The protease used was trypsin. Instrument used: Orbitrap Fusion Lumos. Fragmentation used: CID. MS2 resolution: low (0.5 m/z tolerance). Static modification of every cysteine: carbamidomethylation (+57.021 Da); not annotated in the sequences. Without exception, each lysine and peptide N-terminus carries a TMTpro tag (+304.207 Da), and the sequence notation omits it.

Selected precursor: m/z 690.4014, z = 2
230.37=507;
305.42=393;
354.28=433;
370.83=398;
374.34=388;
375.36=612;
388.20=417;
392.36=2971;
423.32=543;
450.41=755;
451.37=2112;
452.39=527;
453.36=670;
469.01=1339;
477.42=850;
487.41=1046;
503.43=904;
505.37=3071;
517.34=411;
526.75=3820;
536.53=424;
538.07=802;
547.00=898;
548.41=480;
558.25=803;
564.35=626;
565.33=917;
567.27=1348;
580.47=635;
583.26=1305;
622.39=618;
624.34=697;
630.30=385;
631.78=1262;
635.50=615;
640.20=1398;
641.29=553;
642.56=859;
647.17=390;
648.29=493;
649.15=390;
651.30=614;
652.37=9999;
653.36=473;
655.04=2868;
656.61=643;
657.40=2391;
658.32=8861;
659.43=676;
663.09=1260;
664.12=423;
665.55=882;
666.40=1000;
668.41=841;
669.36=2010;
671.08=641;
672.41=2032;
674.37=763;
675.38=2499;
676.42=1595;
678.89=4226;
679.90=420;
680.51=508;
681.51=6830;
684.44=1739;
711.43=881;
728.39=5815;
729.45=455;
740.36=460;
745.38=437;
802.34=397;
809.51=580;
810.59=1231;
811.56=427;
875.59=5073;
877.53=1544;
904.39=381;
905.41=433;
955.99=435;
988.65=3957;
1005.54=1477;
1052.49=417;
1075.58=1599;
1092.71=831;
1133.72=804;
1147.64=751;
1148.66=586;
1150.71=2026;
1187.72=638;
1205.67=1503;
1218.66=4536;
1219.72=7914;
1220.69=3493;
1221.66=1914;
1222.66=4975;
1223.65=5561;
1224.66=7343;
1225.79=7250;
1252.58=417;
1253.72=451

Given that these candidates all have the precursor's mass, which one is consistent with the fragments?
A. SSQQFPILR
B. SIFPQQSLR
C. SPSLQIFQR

Best fit: B

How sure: firm, 99%
Peak labels:
375.36: y3+
503.43: y4+
728.39: y6+
875.59: y7+
988.65: y8+
392.36: b1+
505.37: b2+
652.37: b3+
877.53: b5+
1005.54: b6+
1092.71: b7+
1205.67: b8+
711.43: y6-NH3+
487.41: b2-H2O+
1075.58: b7-NH3+
1187.72: b8-H2O+
477.42: a2+
624.34: a3+
681.51: parent-H2O++
653.36: b3+ isotope
729.45: y6+ isotope